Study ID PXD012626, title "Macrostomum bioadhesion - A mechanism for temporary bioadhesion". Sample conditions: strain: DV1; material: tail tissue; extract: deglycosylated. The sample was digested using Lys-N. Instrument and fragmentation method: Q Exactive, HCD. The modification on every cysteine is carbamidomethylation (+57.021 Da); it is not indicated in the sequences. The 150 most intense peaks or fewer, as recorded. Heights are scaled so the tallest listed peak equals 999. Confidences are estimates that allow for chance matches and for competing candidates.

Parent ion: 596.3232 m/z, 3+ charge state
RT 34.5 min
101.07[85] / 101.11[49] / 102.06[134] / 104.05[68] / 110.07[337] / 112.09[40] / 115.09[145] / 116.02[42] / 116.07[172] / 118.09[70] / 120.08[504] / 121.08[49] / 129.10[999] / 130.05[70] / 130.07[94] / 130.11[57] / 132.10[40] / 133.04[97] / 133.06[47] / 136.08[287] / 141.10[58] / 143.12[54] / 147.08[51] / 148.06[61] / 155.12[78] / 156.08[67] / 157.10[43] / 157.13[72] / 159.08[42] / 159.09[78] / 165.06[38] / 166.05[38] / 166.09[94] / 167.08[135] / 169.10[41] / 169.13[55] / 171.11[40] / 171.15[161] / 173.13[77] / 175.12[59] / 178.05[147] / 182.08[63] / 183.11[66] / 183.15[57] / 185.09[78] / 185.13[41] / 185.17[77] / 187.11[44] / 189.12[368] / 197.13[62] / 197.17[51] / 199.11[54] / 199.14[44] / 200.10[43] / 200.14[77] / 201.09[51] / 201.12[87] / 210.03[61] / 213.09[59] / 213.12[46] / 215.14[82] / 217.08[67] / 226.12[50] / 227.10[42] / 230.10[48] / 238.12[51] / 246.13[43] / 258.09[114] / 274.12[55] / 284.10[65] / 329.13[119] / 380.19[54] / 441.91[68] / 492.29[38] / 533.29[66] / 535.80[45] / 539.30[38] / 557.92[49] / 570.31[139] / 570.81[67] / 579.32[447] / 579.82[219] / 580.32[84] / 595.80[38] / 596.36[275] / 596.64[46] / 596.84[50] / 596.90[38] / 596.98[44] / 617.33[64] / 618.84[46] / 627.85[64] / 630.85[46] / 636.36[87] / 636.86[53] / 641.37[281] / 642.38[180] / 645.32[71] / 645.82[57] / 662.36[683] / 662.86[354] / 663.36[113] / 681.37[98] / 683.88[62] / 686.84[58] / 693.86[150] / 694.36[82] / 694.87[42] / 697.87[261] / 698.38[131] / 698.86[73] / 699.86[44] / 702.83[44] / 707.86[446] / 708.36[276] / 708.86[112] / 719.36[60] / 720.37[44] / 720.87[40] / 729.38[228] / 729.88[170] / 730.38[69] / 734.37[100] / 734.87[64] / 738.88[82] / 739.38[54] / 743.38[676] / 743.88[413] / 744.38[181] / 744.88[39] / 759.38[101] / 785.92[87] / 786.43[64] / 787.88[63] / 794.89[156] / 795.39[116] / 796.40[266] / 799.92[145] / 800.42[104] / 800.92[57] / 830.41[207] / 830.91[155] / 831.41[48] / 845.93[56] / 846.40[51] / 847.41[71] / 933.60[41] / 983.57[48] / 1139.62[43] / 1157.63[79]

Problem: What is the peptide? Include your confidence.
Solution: KAQISDRLASSPCALVA
Confidence in the match: 0.99

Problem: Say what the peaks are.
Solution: 743.38 = b14++ | 579.32 = b11++ | 707.86 = b13++ | 743.88 = b14++ isotope | 189.12 = y2 | 708.36 = b13++ isotope | 579.82 = b11++ isotope | 744.38 = b14++ 2nd isotope | 799.92 = b15++ | 570.31 = b11-H2O++ | 329.13 = int(PCA) | 708.86 = b13++ 2nd isotope | 800.42 = b15++ isotope | 734.37 = b14-H2O++ | 133.04 = immonium C(cam) | 101.07 = immonium Q | 580.32 = b11++ 2nd isotope | 1157.63 = b11 | 200.14 = b2 | 698.86 = b13-H2O++ | 570.81 = b11-H2O++ isotope | 183.11 = b2-NH3 | 734.87 = b14-H2O++ isotope | 627.85 = b12++ | 800.92 = b15++ 2nd isotope | 101.11 = a1 | 983.57 = b9 | 618.84 = b12-H2O++ | 535.80 = b10++ | 1139.62 = b11-H2O | 171.11 = y2-H2O | 112.09 = immonium R-NH3 | 744.88 = b14++ 3rd isotope | 492.29 = b9++